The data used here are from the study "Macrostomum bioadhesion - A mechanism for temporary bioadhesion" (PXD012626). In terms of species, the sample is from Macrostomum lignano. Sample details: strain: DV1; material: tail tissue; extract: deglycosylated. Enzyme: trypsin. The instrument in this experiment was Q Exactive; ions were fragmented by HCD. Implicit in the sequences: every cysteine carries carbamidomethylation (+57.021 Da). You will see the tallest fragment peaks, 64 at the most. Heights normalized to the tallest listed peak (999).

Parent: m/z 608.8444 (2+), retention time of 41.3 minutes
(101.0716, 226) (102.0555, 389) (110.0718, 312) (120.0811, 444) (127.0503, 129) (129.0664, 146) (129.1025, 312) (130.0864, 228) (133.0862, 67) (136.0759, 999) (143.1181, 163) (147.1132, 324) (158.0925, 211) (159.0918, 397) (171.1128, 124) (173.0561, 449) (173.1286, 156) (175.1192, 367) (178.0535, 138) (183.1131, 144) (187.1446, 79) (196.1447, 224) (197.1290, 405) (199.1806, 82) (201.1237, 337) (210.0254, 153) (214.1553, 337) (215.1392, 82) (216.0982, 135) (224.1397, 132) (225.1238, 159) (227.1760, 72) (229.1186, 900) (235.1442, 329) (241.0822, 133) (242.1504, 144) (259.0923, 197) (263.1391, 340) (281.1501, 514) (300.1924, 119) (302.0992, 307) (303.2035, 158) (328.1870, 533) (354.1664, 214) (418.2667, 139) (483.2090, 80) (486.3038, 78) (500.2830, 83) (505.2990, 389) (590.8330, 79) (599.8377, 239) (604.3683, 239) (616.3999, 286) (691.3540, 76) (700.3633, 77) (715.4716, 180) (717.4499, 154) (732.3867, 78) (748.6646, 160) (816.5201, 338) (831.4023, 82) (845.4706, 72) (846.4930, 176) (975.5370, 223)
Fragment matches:
a(1)	101.0716
E immonium	102.0555
y(1)-H2O	129.1025
y(1)-NH3	130.0864
y(1)	147.1132
a(2)	214.1553
b(2)-H2O	224.1397
b(2)-NH3	225.1238
b(2)	242.1504
internal-LVS	300.1924
b(3)-NH3	354.1664
y(4)	418.2667
b(4)-NH3	483.2090
y(5)	505.2990
precursor-H2O^2	599.8377
y(6)	604.3683
y(7)	717.4499
y(8)	846.4930
y(9)	975.5370
Putative peptide: QLEELVSGTLK
Estimated confidence: near certain
Modified residues: none | Molecular formula: C53H93N13O19 | Monoisotopic mass: 1215.6711 Da | Precursor error: +2.6 ppm | Intensity explained: 28% | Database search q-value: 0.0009 | Order taken from the database: Q1-L2, G8-L10